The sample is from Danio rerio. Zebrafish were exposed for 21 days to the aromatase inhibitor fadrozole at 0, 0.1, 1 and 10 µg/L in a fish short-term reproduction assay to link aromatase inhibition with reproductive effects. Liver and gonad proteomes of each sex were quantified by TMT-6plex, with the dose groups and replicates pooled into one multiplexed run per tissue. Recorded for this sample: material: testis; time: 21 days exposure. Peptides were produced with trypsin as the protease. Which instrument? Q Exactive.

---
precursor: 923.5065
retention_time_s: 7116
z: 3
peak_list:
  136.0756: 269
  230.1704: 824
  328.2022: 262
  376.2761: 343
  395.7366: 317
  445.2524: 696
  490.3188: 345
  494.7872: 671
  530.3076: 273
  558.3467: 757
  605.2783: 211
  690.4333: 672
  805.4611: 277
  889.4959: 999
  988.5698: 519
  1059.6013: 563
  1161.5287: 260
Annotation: [(136.0756, "imm(Y)"), (230.1704, "tag ion"), (376.2761, "y1"), (490.3188, "y2"), (558.3467, "b3"), (690.4333, "y4"), (805.4611, "y5"), (889.4959, "b6"), (988.5698, "b7"), (1059.6013, "b8")]
First choice: (tmt)-LTNPYAVALTSYALANADSLNK(tmt), highly likely
Theoretical neutral mass: 2767.5162 Da
Mass error: -6.7 ppm
Backbone bonds with an ion: 8 of 21
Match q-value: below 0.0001
Protein match: Complement C3a, tandem duplicate 3 (c3a.3, F1QX13)